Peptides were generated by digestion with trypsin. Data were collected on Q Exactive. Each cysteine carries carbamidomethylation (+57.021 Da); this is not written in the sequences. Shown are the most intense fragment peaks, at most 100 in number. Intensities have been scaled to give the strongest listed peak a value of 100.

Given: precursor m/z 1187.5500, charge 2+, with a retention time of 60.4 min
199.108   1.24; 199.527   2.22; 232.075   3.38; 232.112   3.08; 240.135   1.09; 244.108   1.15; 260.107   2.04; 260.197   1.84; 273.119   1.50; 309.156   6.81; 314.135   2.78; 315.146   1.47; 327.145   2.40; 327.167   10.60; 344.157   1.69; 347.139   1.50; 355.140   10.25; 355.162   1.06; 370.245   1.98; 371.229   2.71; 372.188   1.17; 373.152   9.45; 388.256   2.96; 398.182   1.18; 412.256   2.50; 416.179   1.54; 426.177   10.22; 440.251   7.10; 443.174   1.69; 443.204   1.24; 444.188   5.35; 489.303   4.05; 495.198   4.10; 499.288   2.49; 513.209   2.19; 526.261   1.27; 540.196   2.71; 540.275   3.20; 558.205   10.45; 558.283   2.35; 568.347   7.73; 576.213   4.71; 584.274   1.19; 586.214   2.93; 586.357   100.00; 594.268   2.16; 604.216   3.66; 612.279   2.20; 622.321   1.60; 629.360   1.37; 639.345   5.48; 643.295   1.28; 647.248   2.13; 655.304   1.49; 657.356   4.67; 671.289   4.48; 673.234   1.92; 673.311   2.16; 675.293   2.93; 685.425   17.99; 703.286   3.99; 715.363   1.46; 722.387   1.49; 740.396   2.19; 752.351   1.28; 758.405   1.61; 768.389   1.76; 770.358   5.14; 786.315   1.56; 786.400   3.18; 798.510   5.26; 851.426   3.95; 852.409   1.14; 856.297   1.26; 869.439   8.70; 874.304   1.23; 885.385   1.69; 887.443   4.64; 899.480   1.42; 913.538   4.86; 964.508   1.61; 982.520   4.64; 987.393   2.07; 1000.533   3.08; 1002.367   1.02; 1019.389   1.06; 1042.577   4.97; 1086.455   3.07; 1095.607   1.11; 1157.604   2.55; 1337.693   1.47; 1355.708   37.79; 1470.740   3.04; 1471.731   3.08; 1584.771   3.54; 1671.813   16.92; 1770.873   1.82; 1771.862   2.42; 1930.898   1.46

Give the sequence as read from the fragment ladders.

Precursor at m/z 1187.5500 and 2+, hence neutral mass 2373.085 Da.

The y ions, taken from the C-terminus, build up from water plus a proton (19.018):
y2 260.197: +241.179 = tentatively K + L/I, order unknown
y3 388.256: +128.059 = Q
y4 489.303: +101.047 = T
y5 586.357: +97.054 = P
y6 685.425: +99.068 = V
y7 798.510: +113.085 = L/I
y8 913.538: +115.028 = D
y9 1042.577: +129.039 = E
y10 1157.604: +115.027 = D
y12 1355.708: +198.104 = tentatively P + T, order unknown
y13 1470.740: +115.032 = D
y14 1584.771: +114.031 = N
y15 1671.813: +87.042 = S
y16 1770.873: +99.060 = V
y17 1930.898: +160.025 = C(+57.02)
The whole peptide (MH+) lies 443.19 above the last y ion, matching an open gap

b ladder (N-terminus first), start = proton (1.007):
b? 373.152: +372.145 = perhaps W + W
b? 444.188: +71.036 = A
b? 604.216: +160.028 = C(+57.02)
b? 703.286: +99.070 = V
b? 1019.389: +316.103 = an open gap

Putting the steps together: <372.145>ACVSND<198.104>DEDLVPTQ<241.179>. This is not a full sequence. L = Leu or Ile.

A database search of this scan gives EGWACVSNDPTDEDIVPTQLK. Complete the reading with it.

372.145 = EGW (calculated 372.143)
198.104 = PT (calculated 198.100)
241.179 = LK (calculated 241.179)
Its calculated mass is 2373.079 Da, and the precursor gives 2373.085.

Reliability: high
Peak assignments: y5+ (586.36); y12+ (1355.71); y6+ (685.43); y15+ (1671.81); PTQ internal (327.17); PTDED internal (558.21); b3-H2O+ (355.14); b4-H2O+ (426.18); b3+ (373.15); y5-H2O+ (568.35); PTQL internal (440.25); PTQ-H2O internal (309.16); b4+ (444.19); y7+ (798.51); y9+ (1042.58); y8+ (913.54); PTDEDI internal (671.29); y4+ (489.30); b6+ (703.29); b5+ (604.22); y14+ (1584.77); AC internal (232.08); y13+ isotope (1471.73); CV-CO internal (232.11); y13+ (1470.74); y3+ (388.26); b5-H2O+ (586.21); a6+ (675.29); DPT internal (314.14); y3-NH3+ (371.23); y10+ (1157.60); y16+ isotope (1771.86); CV internal (260.11); y3-H2O+ (370.25); y2+ (260.20); y16+ (1770.87); PTDE internal (443.17); VSND internal (416.18); CVS internal (347.14); GWA internal (315.15); y12-H2O+ (1337.69); y17+ (1930.90); PT internal (199.11); GW internal (244.11); b9+ (1019.39); b9-NH3+ (1002.37)